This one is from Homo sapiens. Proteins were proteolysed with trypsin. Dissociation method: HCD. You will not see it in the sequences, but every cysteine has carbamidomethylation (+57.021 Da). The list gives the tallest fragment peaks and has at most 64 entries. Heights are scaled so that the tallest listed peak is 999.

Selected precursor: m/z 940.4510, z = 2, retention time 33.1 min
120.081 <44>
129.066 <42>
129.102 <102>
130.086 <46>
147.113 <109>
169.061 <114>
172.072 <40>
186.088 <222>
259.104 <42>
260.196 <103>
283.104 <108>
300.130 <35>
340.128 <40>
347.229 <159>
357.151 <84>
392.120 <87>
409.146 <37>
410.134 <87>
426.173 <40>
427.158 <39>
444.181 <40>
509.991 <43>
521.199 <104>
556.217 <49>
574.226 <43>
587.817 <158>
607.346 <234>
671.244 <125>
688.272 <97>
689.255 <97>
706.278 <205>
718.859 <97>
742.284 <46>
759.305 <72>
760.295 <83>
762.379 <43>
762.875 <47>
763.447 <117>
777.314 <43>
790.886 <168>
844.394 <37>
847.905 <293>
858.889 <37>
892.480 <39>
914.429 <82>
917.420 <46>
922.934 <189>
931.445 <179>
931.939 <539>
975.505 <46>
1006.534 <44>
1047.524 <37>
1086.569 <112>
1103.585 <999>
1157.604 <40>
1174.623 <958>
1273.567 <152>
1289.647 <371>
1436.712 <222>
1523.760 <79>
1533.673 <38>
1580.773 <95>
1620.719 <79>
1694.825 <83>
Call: GQNGSFDAPNERPYSLK
Reliability: secure, 99%
Modified residues: none
Chemical formula: C81H122N24O28
Theoretical neutral mass: 1878.8860 Da
Precursor mass error: +0.7 ppm
Share of listed intensity explained: 87%
Protein: CD83 antigen (CD83, Q01151)
Protein positions: 77-93
Taxon: Homo sapiens
Neutral mass: 1878.887 Da
Residues the ladder does not order: G1-Q2, P13-Y14
Fragment ions: y(1) 147.113; y(2) 260.196; y(3) 347.229; y(5) 607.346; y(6) 763.447; y(7) 892.480; y(8) 1006.534; y(9) 1103.585; y(10) 1174.623; y(10)++ 587.817; y(11) 1289.647; y(12) 1436.712; y(12)++ 718.859; y(13) 1523.760; y(13)++ 762.379; y(14) 1580.773; y(14)++ 790.886; y(15) 1694.825; y(15)++ 847.905; b(2) 186.088; b(3) 300.130; b(4) 357.151; b(5) 444.181; b(7) 706.278; b(8) 777.314; b(12) 1273.567; b(14) 1533.673; b(15) 1620.719; y(1)-H2O 129.102; y(1)-NH3 130.086; y(9)-NH3 1086.569; y(10)-NH3 1157.604; b(2)-NH3 169.061; b(3)-NH3 283.104; b(4)-NH3 340.128; b(5)-H2O 426.173; b(5)-NH3 427.158; b(6)-NH3 574.226; b(7)-H2O 688.272; b(7)-NH3 689.255; b(8)-H2O 759.305; b(8)-NH3 760.295; b(16)-NH3++ 858.889; p-H2O++ 931.445; p-NH3++ 931.939; int NG 172.072; int NGS 259.104; immonium F 120.081; y(13)++ 13C 762.875